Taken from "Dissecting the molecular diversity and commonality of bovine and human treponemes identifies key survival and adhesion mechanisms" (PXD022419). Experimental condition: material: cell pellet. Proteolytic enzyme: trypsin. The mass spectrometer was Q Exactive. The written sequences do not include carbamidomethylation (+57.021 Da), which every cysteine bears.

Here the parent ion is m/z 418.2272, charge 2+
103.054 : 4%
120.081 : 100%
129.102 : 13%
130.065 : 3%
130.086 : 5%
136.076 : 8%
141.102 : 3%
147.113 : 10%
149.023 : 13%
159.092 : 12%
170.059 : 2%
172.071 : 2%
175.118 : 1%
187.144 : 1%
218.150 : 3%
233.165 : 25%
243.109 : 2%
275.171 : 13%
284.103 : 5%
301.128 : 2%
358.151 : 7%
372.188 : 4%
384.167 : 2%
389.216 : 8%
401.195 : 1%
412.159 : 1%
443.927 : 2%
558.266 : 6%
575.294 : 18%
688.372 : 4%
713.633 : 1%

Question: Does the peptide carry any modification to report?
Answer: None.

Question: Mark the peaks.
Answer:
147.113 y1 +K
218.150 y2 +A
275.171 y3 +G
389.216 y4 +N
575.294 y5 +W
688.372 y6 +I
129.102 y1-H2O
130.086 y1-NH3
372.188 y4-NH3
558.266 y5-NH3
233.165 a2
172.071 int NG
243.109 int NGA
301.128 int WN
358.151 int WNG
120.081 imm. F
159.092 imm. W

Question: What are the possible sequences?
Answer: {"FIWNGAK": 0.99}

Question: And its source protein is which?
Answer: SH3 domain-containing protein (FUT82_12605, A0AAE6IV36, Treponema phagedenis), residues 342 to 348; number of other genes with the same peptide: 1.

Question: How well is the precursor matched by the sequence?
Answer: theoretical_mz=418.2267; error=+1.2 ppm.

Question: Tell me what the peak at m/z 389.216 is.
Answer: The identity of the m/z 389.216 peak is y4: the last 4 residues (NGAK), charge 1+.

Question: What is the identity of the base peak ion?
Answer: The peak at m/z 120.081 is assigned to imm. F, which represents the immonium ion of phenylalanine.